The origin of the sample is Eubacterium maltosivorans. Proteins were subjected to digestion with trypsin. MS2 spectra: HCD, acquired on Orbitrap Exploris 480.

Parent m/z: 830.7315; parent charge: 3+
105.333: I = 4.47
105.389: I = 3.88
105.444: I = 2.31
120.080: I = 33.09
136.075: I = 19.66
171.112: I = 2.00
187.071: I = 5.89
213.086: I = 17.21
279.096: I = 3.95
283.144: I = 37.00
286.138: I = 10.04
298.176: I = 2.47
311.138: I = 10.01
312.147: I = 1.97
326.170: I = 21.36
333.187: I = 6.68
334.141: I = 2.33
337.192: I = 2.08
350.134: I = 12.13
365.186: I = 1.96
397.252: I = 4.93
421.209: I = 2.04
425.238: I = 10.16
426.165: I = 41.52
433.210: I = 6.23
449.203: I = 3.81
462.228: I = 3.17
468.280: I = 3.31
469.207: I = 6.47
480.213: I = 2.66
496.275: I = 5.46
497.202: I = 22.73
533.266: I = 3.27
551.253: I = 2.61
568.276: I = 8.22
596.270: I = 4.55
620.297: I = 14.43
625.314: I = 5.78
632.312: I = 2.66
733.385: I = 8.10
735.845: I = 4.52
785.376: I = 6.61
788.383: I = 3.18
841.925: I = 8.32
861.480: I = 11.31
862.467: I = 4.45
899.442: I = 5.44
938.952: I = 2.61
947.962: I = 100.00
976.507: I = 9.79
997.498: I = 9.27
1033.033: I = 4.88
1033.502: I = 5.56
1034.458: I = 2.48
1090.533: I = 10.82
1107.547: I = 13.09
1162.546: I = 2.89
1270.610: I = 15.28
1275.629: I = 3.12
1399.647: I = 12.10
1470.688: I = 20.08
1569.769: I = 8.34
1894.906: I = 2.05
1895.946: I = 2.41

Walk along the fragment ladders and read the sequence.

The precursor appears at m/z 830.7315 with charge 3+; its neutral mass is 2489.173 Da.

For the y series, read from the C-terminus and start from water plus a proton (19.018):
y? 333.187: +314.169 = possibly K + W (order not shown)
y? 462.228: +129.041 = E
y? 533.266: +71.038 = A
y? 620.297: +87.031 = S
y? 733.385: +113.088 = L/I
y? 861.480: +128.095 = K
y? 976.507: +115.027 = D
y? 1107.547: +131.040 = M
y? 1270.610: +163.063 = Y
y? 1399.647: +129.037 = E
y? 1470.688: +71.041 = A
y? 1569.769: +99.081 = V
MH+ minus the last y ion: 920.41 = an unresolved gap

The b ladder begins at 1.007 (a proton) and is read from the N-terminus:
b2 311.138: +310.131 = possibly F + Y (order not shown)
b3 426.165: +115.027 = D
b4 497.202: +71.037 = A
b5 596.270: +99.068 = V

From b 596.270, y 1569.769 and the neutral mass: 325.15 = an unresolved gap

These steps get as far as <310.131>DAV<325.15>VAEYMDKLSAE<314.169>, leaving the gaps open. Any L could be I.

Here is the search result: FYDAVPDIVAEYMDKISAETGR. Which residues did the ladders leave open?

310.131 Da is FY, whose residues add up to 310.132.
325.15 Da is PDI, whose residues add up to 325.164.
314.169 Da is TGR, whose residues add up to 314.170.
Calculated mass 2489.178 Da; observed 2489.173 Da.

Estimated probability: 0.99
Fragment annotation: 333.19 (y(3)) | 462.23 (y(4)) | 533.27 (y(5)) | 620.30 (y(6)) | 733.39 (y(7)) | 861.48 (y(8)) | 976.51 (y(9)) | 1107.55 (y(10)) | 1270.61 (y(11)) | 1399.65 (y(12)) | 1470.69 (y(13)) | 735.85 (y(13) 2+) | 1569.77 (y(14)) | 785.38 (y(14) 2+) | 841.93 (y(15) 2+) | 899.44 (y(16) 2+) | 1894.91 (y(17)) | 947.96 (y(17) 2+) | 997.50 (y(18) 2+) | 1090.53 (y(20) 2+) | 311.14 (b(2)) | 426.17 (b(3)) | 497.20 (b(4)) | 596.27 (b(5)) | 938.95 (y(17)-H2O 2+) | 283.14 (a(2)) | 469.21 (a(4)) | 568.28 (a(5)) | 171.11 (int. AV) | 187.07 (int. DA) | 213.09 (int. PD) | 279.10 (int. YD) | 286.14 (int. DAV) | 326.17 (int. PDI) | 350.13 (int. YDA) | 425.24 (int. VPDI) | 449.20 (int. YDAV) | 496.28 (int. PDIVA) | 120.08 (immonium F) | 136.08 (immonium Y)